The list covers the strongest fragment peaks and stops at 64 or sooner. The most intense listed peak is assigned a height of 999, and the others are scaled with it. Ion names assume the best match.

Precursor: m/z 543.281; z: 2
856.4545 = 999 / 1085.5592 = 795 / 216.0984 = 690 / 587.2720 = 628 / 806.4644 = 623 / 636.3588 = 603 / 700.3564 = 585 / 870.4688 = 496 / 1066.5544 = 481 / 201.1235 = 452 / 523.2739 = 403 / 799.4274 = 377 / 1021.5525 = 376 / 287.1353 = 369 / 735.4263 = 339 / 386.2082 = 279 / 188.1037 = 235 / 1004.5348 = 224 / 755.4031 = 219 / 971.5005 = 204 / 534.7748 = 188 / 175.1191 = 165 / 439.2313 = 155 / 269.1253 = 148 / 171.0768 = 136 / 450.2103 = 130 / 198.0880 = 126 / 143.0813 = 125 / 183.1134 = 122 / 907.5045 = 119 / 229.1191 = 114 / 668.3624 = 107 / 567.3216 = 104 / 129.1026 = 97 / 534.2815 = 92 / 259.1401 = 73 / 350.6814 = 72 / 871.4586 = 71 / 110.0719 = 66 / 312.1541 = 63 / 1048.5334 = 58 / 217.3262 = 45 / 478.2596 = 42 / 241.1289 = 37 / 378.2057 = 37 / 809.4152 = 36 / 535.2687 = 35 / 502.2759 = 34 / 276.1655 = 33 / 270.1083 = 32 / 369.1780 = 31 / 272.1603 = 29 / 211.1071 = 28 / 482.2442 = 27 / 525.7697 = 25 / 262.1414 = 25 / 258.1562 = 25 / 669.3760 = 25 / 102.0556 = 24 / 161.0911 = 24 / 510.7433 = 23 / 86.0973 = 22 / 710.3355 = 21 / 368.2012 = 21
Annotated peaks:
1085.5592  parent
216.0984  b2
587.2720  y4
806.4644  y7-CH4SO
636.3588  y5-CH4SO
700.3564  y5
870.4688  y7
523.2739  y4-CH4SO
799.4274  y6
287.1353  b3
735.4263  y6-CH4SO
386.2082  b4
188.1037  a2
971.5005  y8
534.7748  parent-NH3^2
175.1191  y1
269.1253  b3-H2O
450.2103  y3
198.0880  b2-H2O
534.2815  parent-H2O^2
259.1401  a3
350.6814  y5^2
110.0719  H immonium
270.1083  b3-NH3
369.1780  b4-NH3
272.1603  internal TAV
258.1562  y2-CH4SO
86.0973  L/I immonium
Proposed peptide: NTAVLHQM(+15.99)R
Assignment confidence: very high
Bonds covered: 7 of 8 | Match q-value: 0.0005 | Taxon: Homo sapiens | Order not shown by the fragments: Q7-M8
Probably mixed in: EVTSTKYTR, 2+, precursor 542.79. Ions: b2 229.1191, y2 276.1655, y3 439.2313, y4 567.3216, y6 755.4031, y7 856.4545

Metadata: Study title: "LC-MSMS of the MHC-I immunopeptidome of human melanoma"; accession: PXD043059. In terms of species, the sample is from Homo sapiens. The sample: extract: MHC class I immunoprecipitated peptides. Digestion protocol: none (no protease). Instrument = orbitrap.